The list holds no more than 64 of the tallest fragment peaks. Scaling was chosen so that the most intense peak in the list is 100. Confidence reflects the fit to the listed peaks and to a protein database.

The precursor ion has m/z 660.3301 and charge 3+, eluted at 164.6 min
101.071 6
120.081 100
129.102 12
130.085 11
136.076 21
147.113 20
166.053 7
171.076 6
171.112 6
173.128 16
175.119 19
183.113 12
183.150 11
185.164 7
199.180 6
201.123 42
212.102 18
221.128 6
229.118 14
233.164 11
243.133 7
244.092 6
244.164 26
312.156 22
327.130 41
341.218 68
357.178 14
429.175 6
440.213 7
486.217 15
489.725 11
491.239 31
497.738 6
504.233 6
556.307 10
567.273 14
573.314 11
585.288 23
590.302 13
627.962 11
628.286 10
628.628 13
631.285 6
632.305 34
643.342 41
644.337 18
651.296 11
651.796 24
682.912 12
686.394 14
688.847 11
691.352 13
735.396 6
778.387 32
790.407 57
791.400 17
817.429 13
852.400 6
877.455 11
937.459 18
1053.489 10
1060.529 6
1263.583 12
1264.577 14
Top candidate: EVTSSVLPNDFFSTNPPK, 99%
PTMs: none
Chemical formula: C89H135N21O30
Monoisotopic mass: 1977.9684 Da
Intensity explained: 55%
Organism: Homo sapiens
Order not shown by the fragments: E1-V2, T3-S5, P8-F11, T14-N15
Ion assignments:
y1+ +K	147.113
y2+ +P	244.164
y3+ +P	341.218
y3++	171.112
y5+ +TN	556.307
y6+ +S	643.342
y7+ +F	790.407
y11+	1263.583
y11++	632.305
y12++ +L	688.847
b2+ +EV	229.118
b5+ +TSS	504.233
y1-H2O+	129.102
y1-NH3+	130.085
b3-H2O+	312.156
b5-H2O+	486.217
b6-H2O+	585.288
a2+	201.123
int PN	212.102
int PND	327.130
int LPND	440.213
imm F	120.081
y11+ isotope	1264.577

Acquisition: Sampled organism(s): Homo sapiens. Experimental condition: material: colorectal tissue, microdissected cells (FFPE); clinical group: adenoma. For digestion, trypsin was used. Note that fragmentation was by HCD.